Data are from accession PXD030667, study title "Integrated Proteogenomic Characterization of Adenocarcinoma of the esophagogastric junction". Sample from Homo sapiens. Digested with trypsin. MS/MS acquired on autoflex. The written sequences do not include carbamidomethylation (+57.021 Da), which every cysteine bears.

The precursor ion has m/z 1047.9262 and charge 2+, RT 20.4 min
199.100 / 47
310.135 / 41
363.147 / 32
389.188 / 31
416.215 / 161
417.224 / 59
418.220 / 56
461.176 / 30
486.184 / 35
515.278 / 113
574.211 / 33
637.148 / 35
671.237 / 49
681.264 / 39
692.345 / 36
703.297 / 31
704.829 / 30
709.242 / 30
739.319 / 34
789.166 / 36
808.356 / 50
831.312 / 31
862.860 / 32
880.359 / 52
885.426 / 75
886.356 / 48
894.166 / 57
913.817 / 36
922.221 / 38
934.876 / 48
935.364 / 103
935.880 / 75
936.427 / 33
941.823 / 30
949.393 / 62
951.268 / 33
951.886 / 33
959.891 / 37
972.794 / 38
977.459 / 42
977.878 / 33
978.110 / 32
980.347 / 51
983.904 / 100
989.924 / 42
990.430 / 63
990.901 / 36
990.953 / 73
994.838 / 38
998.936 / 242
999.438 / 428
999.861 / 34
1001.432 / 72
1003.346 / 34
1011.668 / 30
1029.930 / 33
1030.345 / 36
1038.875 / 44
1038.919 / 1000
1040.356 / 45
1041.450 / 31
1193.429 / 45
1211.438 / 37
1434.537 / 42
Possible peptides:
#1 EPEERSGDET[Phospho]PGSEVPGDK: 25%
#2 EPEERS[Phospho]GDETPGSEVPGDK: 20%
What each peak is under the best match:
416.22: y4
515.28: y5
885.43: y9
934.88: y17++
831.31: b15-H2O++
998.94: prec-H3PO4++
1038.92: prec-H2O++
999.44: prec-H3PO4++ isotope